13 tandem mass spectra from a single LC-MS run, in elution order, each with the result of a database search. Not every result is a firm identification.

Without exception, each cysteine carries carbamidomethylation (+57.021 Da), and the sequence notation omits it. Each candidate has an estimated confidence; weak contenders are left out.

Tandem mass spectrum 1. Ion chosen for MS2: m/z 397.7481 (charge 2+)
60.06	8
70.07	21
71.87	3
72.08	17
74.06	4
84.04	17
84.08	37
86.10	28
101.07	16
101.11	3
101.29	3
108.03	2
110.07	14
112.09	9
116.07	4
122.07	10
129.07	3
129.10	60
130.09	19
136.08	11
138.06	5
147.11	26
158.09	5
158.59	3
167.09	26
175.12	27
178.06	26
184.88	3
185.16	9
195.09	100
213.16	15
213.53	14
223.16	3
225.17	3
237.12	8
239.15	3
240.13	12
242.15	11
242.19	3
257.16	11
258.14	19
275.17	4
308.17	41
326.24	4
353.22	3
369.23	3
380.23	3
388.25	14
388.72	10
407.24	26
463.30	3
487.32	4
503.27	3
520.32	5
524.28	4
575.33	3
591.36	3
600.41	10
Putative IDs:
#1 AVHVLQK | 40%
Neutral mass: 793.482 Da
Peaks accounted for:
72.08,Imm-V
84.04,Imm-Q-17
84.08,Imm-K-17
86.10,Imm-L/I
101.07,Imm-Q
101.11,Imm-K
110.07,Imm-H
129.10,y1-18
130.09,y1-17
147.11,y1
257.16,y2-18
258.14,y2-17
275.17,y2
308.17,b3
388.25,y3
407.24,b4
487.32,y4
520.32,b5

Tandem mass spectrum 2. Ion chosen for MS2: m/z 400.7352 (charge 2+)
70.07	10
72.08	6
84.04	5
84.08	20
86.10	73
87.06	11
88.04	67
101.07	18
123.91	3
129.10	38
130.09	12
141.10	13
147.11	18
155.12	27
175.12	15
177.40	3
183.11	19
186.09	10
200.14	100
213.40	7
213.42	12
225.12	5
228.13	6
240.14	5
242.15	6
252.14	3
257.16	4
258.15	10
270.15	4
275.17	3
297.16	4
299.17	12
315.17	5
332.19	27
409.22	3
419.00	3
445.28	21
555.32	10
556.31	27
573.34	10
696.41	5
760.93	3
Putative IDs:
#1 NIQLGQK | 90%
Chemical formula: C34H61N11O11 | Matched intensity: 66% | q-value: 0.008 | Neutral mass: 799.456 Da
Peaks accounted for:
84.04,Imm-Q-17
84.08,Imm-K-17
86.10,Imm-L/I
87.06,a1
101.07,Imm-Q
129.10,y1-18
130.09,y1-17
147.11,y1
186.09,internal GQ
200.14,a2
228.13,b2
242.15,internal IQ
257.16,y2-18
258.15,y2-17
275.17,y2
299.17,internal QLG
315.17,y3-17
332.19,y3
445.28,y4
556.31,y5-17
573.34,y5

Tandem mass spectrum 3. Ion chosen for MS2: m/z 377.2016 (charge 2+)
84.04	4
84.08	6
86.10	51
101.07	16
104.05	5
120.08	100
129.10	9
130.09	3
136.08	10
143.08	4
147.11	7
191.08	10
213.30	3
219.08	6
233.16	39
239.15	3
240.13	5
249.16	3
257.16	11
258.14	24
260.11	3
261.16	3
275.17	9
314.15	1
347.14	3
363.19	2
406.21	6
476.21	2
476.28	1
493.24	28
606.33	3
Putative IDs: not identified
Neutral mass: 752.389 Da

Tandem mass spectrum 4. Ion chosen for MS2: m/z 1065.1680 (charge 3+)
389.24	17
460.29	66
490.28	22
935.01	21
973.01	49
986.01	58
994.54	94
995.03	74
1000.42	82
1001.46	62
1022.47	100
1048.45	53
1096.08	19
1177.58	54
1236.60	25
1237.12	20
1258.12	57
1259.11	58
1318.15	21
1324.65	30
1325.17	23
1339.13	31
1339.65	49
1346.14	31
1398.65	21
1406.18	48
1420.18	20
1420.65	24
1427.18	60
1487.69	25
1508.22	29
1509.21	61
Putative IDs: none found
Neutral mass: 3192.482 Da

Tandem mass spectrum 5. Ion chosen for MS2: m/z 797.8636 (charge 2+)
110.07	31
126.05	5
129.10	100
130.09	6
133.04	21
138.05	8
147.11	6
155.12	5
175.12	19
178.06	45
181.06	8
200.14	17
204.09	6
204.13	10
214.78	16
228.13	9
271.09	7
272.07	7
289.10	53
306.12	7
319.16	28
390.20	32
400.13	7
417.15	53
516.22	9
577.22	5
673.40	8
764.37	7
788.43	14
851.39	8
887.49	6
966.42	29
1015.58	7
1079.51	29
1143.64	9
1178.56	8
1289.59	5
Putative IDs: no confident match
Neutral mass: 1593.713 Da

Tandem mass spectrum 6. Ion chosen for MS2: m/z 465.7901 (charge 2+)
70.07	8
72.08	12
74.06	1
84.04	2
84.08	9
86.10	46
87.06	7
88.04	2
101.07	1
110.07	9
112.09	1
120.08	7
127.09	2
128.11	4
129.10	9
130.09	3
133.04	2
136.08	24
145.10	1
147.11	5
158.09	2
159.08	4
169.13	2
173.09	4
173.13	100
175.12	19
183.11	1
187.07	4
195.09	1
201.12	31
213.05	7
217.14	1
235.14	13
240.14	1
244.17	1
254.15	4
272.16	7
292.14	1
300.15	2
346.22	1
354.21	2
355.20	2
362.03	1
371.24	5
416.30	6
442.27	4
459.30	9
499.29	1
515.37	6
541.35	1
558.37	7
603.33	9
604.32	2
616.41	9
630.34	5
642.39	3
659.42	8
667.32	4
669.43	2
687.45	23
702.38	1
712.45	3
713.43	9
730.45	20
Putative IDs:
#1 TVADKKLR | 35%
Neutral mass: 929.566 Da
Peaks accounted for:
72.08,Imm-V
74.06,a1
84.08,Imm-K-17
86.10,Imm-L/I
88.04,Imm-D
112.09,Imm-R-17
158.09,y1-17
159.08,internal AD-28
173.13,a2
175.12,y1
183.11,b2-18
187.07,internal AD
201.12,b2
244.17,a3
254.15,b3-18
272.16,b3
416.30,y3
642.39,y5-17
659.42,y5
712.45,y6-18
713.43,y6-17
730.45,y6

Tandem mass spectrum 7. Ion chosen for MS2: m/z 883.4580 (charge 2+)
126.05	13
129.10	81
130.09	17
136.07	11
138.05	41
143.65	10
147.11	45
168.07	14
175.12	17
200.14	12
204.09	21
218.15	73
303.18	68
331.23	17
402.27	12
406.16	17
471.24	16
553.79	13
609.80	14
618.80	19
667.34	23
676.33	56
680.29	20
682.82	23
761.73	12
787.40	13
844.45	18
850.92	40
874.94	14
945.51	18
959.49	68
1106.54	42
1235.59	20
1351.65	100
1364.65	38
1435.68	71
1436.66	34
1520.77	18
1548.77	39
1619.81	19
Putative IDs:
#1 RISTGGSQTAFEEAIAK | 99%
Chemical formula: C75H124N22O27 | Matched intensity: 56% | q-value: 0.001 | Neutral mass: 1764.901 Da
Peaks accounted for:
129.10,y1-18
130.09,y1-17
147.11,y1
200.14,y2-18
218.15,y2
331.23,y3
402.27,y4
406.16,internal FEE
471.24,b10-18(2+)
553.79,b11(2+)
609.80,b12-17(2+)
682.82,b13(2+)
787.40,b8
874.94,parent-17(2+)
959.49,b10
1106.54,b11
1235.59,b12
1364.65,b13
1435.68,b14
1520.77,a15
1548.77,b15
1619.81,b16

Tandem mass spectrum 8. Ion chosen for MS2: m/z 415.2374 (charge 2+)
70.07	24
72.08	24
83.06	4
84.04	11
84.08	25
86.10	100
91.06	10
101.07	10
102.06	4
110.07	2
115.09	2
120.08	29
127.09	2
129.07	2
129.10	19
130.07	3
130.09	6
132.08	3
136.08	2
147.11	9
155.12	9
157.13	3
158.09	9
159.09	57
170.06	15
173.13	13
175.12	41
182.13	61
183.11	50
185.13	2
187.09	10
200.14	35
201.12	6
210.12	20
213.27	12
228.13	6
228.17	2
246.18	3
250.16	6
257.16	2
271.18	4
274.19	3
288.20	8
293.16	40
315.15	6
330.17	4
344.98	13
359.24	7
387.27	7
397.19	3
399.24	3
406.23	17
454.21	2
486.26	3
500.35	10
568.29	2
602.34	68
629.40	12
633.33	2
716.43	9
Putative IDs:
#1 QVWGALR | 55%
Neutral mass: 828.460 Da
Peaks accounted for:
72.08,Imm-V
84.04,Imm-Q-17
86.10,Imm-L/I
101.07,a1
129.07,internal GA
157.13,internal AL-28
158.09,y1-17
159.09,Imm-W
175.12,y1
185.13,internal AL
200.14,a2
210.12,b2-18
228.13,b2
271.18,y2-17
288.20,y2
293.16,y5-17(2+)
315.15,internal WGA
359.24,y3
397.19,b3-17
399.24,y4-17
406.23,parent-18(2+)
454.21,b4-17
602.34,y5
Another precursor seems to contribute: LSEILVR/2 at m/z 415.26, with b2 201.12, y2 274.19, b3 330.17, y3 387.27, y5 629.40, y6 716.43

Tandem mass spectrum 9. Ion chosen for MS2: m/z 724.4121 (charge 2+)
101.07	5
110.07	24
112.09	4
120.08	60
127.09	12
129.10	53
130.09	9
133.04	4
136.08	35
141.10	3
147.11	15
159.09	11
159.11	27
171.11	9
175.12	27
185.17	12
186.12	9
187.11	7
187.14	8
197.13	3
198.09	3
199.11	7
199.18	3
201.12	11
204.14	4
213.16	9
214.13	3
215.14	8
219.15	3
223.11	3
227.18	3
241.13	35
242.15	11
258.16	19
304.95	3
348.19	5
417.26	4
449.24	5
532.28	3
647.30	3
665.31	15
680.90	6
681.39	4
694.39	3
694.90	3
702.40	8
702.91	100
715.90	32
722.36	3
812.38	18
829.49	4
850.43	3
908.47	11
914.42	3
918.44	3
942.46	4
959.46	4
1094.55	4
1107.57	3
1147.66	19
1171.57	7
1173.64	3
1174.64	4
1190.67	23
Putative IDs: no reliable match
Neutral mass: 1446.810 Da

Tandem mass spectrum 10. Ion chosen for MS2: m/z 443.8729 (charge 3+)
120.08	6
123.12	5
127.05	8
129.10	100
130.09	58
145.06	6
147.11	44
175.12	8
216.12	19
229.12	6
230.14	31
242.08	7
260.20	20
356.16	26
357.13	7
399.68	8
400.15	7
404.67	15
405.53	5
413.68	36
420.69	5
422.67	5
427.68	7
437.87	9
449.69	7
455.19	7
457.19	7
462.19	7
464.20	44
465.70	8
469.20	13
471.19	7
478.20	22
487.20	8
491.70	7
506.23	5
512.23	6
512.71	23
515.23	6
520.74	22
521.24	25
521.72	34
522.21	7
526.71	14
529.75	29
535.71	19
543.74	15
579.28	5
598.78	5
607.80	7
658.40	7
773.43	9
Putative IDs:
#1 KCDLHGDEDLK | 55%
Neutral mass: 1328.597 Da
Peaks accounted for:
129.10,y1-18
130.09,y1-17
147.11,y1
260.20,y2
356.16,b6(2+)
404.67,b7-18(2+)
413.68,b7(2+)
437.87,parent-18(3+)
469.20,b8-18(2+)
478.20,b8(2+)
512.23,y9-18(2+)
521.24,y9(2+)
526.71,b9-18(2+)
535.71,b9(2+)

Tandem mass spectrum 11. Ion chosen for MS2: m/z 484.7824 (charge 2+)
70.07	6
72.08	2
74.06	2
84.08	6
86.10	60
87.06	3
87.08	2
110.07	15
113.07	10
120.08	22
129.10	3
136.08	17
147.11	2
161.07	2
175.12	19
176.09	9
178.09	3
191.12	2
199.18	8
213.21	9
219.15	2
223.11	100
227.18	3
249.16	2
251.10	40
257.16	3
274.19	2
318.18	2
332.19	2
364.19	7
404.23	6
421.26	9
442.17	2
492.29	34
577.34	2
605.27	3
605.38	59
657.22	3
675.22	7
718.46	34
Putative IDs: no reliable match
Neutral mass: 967.550 Da

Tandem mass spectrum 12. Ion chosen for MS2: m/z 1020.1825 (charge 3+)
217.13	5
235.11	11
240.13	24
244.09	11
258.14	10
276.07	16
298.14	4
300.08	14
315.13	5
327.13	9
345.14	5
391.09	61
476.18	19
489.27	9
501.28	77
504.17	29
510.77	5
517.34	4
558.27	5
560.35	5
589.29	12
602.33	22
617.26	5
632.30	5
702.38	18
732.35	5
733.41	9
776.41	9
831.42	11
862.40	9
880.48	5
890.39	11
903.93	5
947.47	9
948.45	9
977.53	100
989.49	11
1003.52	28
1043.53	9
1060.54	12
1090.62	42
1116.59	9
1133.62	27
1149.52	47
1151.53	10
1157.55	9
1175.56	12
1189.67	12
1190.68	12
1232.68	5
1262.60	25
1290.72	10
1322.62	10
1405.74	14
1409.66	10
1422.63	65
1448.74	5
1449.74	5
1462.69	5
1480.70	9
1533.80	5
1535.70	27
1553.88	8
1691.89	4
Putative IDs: no reliable match
Neutral mass: 3057.526 Da

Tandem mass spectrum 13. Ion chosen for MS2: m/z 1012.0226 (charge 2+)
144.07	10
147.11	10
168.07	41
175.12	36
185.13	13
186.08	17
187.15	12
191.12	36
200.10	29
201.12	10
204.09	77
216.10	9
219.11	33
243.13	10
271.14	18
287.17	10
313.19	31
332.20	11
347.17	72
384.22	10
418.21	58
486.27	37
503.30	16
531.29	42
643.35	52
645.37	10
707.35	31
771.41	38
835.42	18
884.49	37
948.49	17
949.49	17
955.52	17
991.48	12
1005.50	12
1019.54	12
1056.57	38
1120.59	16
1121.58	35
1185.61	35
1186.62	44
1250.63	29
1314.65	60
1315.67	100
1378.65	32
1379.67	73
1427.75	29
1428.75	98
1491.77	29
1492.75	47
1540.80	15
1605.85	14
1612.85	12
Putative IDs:
#1 FAQALIEETALQGSQLM(+15.99)R as its M+1 isotope | 90%
Chemical formula: C87H144N24O29S | Matched intensity: 54% | Neutral mass: 2022.031 Da (M+1 peak)
Peaks accounted for:
175.12,y1
191.12,a2
219.11,b2
271.14,internal AQA
313.19,internal QAL
347.17,b3
384.22,internal AQAL
418.21,b4
503.30,a5
531.29,b5
643.35,y6-64
707.35,y6
771.41,y7-64
835.42,y7
884.49,y8-64
948.49,y8
949.49,y8 13C
1019.54,y9
1120.59,y10
1315.67,b12
1378.65,y12
1427.75,y13-64
1428.75,y13-64 13C
1491.77,y13

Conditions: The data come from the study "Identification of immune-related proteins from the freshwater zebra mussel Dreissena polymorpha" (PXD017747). Origin (species): Dreissena polymorpha. The proteins were cleaved with trypsin. The data come from Q Exactive HF.